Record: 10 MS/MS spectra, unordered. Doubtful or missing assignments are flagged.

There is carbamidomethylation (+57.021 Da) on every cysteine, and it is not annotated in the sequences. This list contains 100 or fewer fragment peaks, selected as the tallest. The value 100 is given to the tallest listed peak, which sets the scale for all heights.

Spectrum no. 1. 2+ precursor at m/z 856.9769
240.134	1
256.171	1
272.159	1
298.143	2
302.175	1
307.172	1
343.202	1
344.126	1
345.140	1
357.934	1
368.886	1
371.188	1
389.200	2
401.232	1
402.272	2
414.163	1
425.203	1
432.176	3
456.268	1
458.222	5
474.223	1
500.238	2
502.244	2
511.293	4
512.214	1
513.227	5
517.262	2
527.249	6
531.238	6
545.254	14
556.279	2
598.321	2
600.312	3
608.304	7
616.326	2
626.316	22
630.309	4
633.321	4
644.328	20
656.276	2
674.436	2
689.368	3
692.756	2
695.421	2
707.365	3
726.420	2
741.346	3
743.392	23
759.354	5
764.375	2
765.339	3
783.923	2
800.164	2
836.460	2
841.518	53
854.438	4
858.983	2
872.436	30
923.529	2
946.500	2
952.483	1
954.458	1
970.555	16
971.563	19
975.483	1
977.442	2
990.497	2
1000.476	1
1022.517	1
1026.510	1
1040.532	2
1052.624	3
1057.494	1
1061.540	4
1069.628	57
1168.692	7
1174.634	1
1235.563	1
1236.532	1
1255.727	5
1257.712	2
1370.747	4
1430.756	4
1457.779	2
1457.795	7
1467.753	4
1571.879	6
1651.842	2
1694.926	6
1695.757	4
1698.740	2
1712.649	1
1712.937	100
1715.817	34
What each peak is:
402.272 y4
841.518 y8
970.555 y9 +E
1069.628 y10 +V
1168.692 y11 +V
1255.727 y12 +S
1370.747 y13 +D
1457.779 y14 +S
343.202 b4
458.222 b5 +D
545.254 b6 +S
644.328 b7 +V
743.392 b8 +V
872.436 b9 +E
1040.532 b11 +PA
783.923 b16++
527.249 b6-H2O
626.316 b7-H2O
854.438 b9-H2O
1022.517 b11-H2O
517.262 a6
616.326 a7
1712.937 precursor
240.134 int. PAA
272.159 int. AK(lac)
971.563 y9 isotope
Top hit: AAISDSVVEPAAK(lac)AALK
Chance of being right: 0.90
Mods: lactylation on K13
Calculated mass: 1711.9356 Da
Backbone bonds with an ion: 10 of 16
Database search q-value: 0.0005
Precursor neutral mass: 1711.939 Da

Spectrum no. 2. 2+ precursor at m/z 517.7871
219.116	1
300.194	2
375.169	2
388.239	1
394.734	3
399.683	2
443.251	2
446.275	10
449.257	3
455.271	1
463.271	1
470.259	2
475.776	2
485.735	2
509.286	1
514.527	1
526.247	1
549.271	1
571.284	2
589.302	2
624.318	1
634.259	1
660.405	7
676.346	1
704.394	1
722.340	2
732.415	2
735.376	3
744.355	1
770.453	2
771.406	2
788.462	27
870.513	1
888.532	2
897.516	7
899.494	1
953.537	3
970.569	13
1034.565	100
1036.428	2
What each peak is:
446.275 y4
660.405 y5 +K(hib)
788.462 y6 +Q
394.734 y6++
375.169 b3 +M(ox)VQ
589.302 b4 +K(hib)
770.453 y6-H2O
870.513 y7-NH3
771.406 b6-H2O
219.116 a2
1034.565 precursor
Top hit: M(ox)VQK(hib)SLAR
Chance of being right: 0.90
Mods: oxidation on M1 and hydroxyisobutyrylation on K4
Calculated mass: 1033.5590 Da
Backbone bonds with an ion: 3 of 7
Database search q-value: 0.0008
Precursor neutral mass: 1033.560 Da

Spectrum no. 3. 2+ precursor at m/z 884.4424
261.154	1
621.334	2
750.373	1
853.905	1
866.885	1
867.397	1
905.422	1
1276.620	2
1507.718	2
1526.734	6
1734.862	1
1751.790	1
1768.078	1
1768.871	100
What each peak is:
261.154 y2 +NK
905.422 y7
1526.734 y12
621.334 b5
750.373 b6 +E
1507.718 b12
Top hit: LQHLEELGEEK(hib)DNK
Chance of being right: 0.35
Precursor neutral mass: 1766.870 Da

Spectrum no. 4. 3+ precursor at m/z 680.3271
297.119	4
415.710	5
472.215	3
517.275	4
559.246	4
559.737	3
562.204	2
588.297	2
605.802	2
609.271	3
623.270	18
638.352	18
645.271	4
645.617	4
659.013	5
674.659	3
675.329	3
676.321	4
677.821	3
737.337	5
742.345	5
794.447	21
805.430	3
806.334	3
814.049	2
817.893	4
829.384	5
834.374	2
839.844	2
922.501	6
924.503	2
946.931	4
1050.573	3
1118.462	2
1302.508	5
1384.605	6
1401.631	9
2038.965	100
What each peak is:
638.352 y6
794.447 y8 +GV
922.501 y9 +Q
1050.573 y10 +Q
605.802 y11++ +C
677.821 y13++ +GS
742.345 b6
829.384 b7 +S
559.246 b9++ +CQ
623.270 b10++ +Q
1401.631 b12 +GV
946.931 b17++
517.275 y10-NH3++
1384.605 b12-NH3
674.659 precursor-NH3+++
2038.965 precursor
Top hit: GHEK(hib)FGSCQQGVAATFTK
Chance of being right: 0.35
Precursor neutral mass: 2037.959 Da

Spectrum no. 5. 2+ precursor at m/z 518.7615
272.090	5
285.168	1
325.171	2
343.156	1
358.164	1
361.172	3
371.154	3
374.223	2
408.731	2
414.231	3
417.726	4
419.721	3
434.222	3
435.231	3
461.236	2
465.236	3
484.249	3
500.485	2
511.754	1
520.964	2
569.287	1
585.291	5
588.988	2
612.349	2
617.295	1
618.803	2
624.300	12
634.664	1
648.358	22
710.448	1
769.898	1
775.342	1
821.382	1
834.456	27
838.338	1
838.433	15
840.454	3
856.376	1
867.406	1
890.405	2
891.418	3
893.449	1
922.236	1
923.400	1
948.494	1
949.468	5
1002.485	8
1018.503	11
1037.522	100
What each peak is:
434.222 y4
648.358 y5 +K(hib)
374.223 y6++ +V
834.456 y7 +S
417.726 y7++
949.468 y8 +D
890.405 b8
408.731 y7-H2O++
272.090 b3-H2O
371.154 b4-H2O
585.291 b5-H2O
Top hit: SDSVK(hib)SAEK
Chance of being right: 0.90
Mods: hydroxyisobutyrylation on K5
Calculated mass: 1035.5084 Da
Backbone bonds with an ion: 6 of 8
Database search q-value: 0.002
Precursor neutral mass: 1035.508 Da

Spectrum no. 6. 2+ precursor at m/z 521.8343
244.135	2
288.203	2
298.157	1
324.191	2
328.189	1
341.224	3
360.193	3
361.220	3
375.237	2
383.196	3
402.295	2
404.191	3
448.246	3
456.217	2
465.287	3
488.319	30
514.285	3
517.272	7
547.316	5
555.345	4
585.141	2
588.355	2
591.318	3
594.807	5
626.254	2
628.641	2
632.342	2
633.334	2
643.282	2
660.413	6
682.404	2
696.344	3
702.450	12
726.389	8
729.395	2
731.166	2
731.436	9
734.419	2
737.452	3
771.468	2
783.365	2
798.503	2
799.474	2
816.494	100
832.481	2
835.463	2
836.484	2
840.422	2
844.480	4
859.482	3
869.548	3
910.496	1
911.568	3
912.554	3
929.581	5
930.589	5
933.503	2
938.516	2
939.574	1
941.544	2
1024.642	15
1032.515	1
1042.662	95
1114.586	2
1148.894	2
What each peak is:
288.203 y2 +IR
488.319 y4 +SI
702.450 y5 +K(hib)
816.494 y6 +N
929.581 y7 +L
465.287 y7++
341.224 b3 +LLN
555.345 b4 +K(hib)
799.474 y6-NH3
911.568 y7-H2O
912.554 y7-NH3
324.191 b3-NH3
737.452 b6-H2O
1042.662 precursor
930.589 y7 isotope
Top hit: LLNK(hib)SIIR
Chance of being right: 0.90
Mods: hydroxyisobutyrylation on K4
Calculated mass: 1041.6546 Da
Backbone bonds with an ion: 5 of 7
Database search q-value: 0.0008
Precursor neutral mass: 1041.654 Da

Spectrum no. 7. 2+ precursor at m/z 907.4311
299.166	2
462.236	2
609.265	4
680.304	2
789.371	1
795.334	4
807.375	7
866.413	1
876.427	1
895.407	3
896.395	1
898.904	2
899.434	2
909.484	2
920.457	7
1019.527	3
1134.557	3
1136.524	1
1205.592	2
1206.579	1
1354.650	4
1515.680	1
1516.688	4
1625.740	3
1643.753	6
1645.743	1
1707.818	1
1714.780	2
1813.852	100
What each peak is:
807.375 y6
920.457 y7 +L
1019.527 y8 +V
1134.557 y9 +D
1205.592 y10 +A
1515.680 y12 +YM(ox)
1643.753 y13 +Q
1714.780 y14 +A
299.166 b3 +VAQ
462.236 b4 +Y
609.265 b5 +M(ox)
680.304 b6 +A
795.334 b7 +D
1136.524 b10 +VLE
789.371 y6-H2O
1625.740 y13-H2O
898.904 precursor-NH3++
1813.852 precursor
Top hit: VAQYM(ox)ADVLEDSK(hib)DK
Chance of being right: 0.90
Mods: oxidation on M5 and hydroxyisobutyrylation on K13
Calculated mass: 1812.8451 Da
Backbone bonds with an ion: 10 of 14
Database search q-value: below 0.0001
Precursor neutral mass: 1812.848 Da

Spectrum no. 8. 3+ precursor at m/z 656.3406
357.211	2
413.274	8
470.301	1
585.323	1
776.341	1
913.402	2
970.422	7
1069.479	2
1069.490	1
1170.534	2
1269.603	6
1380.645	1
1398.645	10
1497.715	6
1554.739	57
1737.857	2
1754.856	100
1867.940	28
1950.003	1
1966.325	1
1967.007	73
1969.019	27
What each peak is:
776.341 y7
913.402 y8 +H
970.422 y9 +G
1069.490 y10 +V
1170.534 y11 +T
1269.603 y12 +V
1398.645 y13 +E
1497.715 y14 +V
1554.739 y15 +G
1754.856 y16 +K(lac)
1867.940 y17 +I
413.274 b3 +VIK(lac)
470.301 b4 +G
1380.645 y13-H2O
1967.007 precursor
357.211 int. K(lac)GV
Top hit: VIK(lac)GVEVTVGHEQEEGGK
Chance of being right: 0.90
Mods: lactylation on K3
Calculated mass: 1966.0007 Da
Backbone bonds with an ion: 11 of 17
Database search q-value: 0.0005
Precursor neutral mass: 1966.000 Da

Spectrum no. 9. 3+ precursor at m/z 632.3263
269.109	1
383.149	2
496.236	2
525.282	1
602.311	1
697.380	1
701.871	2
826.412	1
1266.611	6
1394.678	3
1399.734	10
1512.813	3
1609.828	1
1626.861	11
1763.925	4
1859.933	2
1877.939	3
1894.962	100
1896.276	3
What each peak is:
697.380 y6
826.412 y7 +E
602.311 y9++ +YK(hib)
1399.734 y11 +PV
1512.813 y12 +I
1626.861 y13 +N
1763.925 y14 +H
269.109 b2 +MH
383.149 b3 +N
496.236 b4 +I
1609.828 y13-NH3
1894.962 precursor
Top hit: MHNIPVYK(hib)EITHGNR
Chance of being right: 0.85
Mods: hydroxyisobutyrylation on K8
Calculated mass: 1893.9520 Da
Backbone bonds with an ion: 7 of 14
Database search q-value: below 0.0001
Precursor neutral mass: 1893.957 Da

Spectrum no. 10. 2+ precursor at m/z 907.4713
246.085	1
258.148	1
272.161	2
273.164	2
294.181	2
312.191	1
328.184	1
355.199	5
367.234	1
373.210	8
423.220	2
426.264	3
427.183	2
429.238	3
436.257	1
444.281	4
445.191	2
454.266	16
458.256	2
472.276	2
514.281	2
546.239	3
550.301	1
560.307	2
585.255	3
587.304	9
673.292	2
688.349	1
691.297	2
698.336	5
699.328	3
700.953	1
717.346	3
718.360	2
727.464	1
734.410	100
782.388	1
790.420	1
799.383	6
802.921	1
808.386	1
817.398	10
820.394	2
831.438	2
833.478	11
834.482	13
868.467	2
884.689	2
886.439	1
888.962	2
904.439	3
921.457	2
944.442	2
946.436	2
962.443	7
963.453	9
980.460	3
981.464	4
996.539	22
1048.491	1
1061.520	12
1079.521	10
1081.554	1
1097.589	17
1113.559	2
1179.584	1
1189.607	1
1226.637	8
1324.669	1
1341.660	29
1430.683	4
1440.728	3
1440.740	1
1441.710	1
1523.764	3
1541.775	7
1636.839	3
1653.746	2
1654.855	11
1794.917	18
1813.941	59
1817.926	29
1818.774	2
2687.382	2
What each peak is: none made
Top hit: none found
Precursor neutral mass: 1812.928 Da

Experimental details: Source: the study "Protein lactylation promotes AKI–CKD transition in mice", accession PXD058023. Sample source (organism): Mus musculus. The digestion used trypsin. Source instrument: timsTOF Pro. These are deconvoluted peaks, so an ion of higher charge, the precursor included, can appear at its 1+ m/z.